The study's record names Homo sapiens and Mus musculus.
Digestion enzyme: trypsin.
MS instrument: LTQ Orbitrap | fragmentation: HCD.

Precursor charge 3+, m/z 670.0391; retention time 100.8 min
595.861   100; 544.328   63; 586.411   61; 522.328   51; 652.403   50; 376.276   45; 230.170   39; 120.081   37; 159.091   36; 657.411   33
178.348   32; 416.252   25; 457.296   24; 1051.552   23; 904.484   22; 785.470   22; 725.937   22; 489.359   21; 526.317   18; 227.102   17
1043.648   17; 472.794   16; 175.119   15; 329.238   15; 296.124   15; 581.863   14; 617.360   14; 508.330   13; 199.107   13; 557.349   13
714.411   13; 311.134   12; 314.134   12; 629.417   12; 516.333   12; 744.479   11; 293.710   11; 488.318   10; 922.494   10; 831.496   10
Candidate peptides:
1. (tmt)-VQSLQATFGT(-h2o)FESILR (55%)
2. (tmt)-VQSLQATFGT(-h2o)FESLLR (25%)
3. (tmt)-VQSLQAT(-h2o)FGTFESILR (5%)
4. another sequence or form (15%)
Ion assignments (top candidate):
imm(F)	120.081
y1	175.119
tag ion	230.170
b1	329.238
b2	457.296
y4	488.318
a3	516.333
b3-18	526.317
b3	544.328
y5	617.360
a4	629.417
b4	657.411
b5	785.470
y8	904.484
y9	1051.552